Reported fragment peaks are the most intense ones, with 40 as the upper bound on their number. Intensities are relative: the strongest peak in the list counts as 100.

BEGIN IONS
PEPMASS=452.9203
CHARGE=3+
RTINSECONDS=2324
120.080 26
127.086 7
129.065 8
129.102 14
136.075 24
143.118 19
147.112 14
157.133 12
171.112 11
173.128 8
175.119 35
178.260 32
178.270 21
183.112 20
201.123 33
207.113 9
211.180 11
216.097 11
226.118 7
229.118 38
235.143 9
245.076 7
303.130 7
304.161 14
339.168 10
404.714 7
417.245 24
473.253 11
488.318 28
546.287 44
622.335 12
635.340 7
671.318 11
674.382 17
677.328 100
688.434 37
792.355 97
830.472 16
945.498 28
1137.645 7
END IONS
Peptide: LGAGIDGVEEIKR
Match confidence: very strong, 99%
Precursor error: -1.3 ppm; Matched intensity: 17%; Cleavages seen: 6 of 12; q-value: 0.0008; Order taken from the database: A3-I5, G7-V8, E9-K12
Fragment matches: y1 at 175.119 | y5 at 674.382 | y7 at 830.472 | y8 at 945.498 | y8^2 at 473.253 | y12^2 at 622.335 | b2 at 171.112 | a2 at 143.118
Likely co-fragmented peptide: LDMEIER, charge 2, m/z 453.22; its peaks: b2 at 229.118 | y2 at 304.161 | y3 at 417.245 | y4 at 546.287 | y5 at 677.328 | y6 at 792.355

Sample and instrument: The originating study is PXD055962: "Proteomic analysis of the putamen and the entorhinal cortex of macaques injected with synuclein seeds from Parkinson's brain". Recorded for this sample: organism: Papio (baboon). The enzyme used for digestion was trypsin. The spectra come from Orbitrap Fusion Lumos, and fragmentation was by HCD.